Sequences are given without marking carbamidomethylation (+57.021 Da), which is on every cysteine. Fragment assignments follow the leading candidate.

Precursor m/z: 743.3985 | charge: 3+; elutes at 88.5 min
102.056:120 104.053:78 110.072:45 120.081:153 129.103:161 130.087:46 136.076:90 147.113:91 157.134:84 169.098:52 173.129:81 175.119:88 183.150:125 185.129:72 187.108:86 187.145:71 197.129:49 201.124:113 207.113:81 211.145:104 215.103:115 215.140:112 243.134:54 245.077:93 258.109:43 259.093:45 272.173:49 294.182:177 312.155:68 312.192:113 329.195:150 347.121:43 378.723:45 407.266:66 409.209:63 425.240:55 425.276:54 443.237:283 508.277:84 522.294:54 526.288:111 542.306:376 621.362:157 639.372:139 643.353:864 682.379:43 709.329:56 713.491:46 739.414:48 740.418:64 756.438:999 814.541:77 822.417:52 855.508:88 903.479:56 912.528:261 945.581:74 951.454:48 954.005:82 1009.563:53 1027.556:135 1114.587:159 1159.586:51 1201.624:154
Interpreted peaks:
173.129: int(SL-CO)
175.119: y1
183.150: int(PL-CO)
187.108: a2
187.145: int(LT-CO)
197.129: int(LT-H2O)
201.124: int(SL)
211.145: int(PL)
215.103: b2
215.140: int(LT)
272.173: y2
294.182: int(PLT-H2O)
312.155: b3
312.192: int(PLT)
329.195: y3
347.121: int(SSDG)
378.723: y7^2+
425.240: b4
425.276: int(PLTI)
443.237: y4
508.277: b5-H2O
526.288: b5
542.306: y5
621.362: b6-H2O
639.372: b6
643.353: y6
739.414: y7-NH3
740.418: b7
756.438: y7
855.508: y8
912.528: y9
1009.563: b10-H2O
1114.587: prec^2+
1201.624: b12
Hits:
* VDPLTITSSLSSDGVLTVNGPR, 0.99
Elemental formula: C95H162N26O35
Theoretical neutral mass: 2227.1696 Da
Error: +1.8 ppm
Observed mass: 2227.174 Da
Residues whose order the peaks leave open: V1-D2, S8-S12

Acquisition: Derived from Homo sapiens. Sample conditions: material: kidney tissue; method: LC-MS/MS, Q Exactive HF. Fragmented by HCD.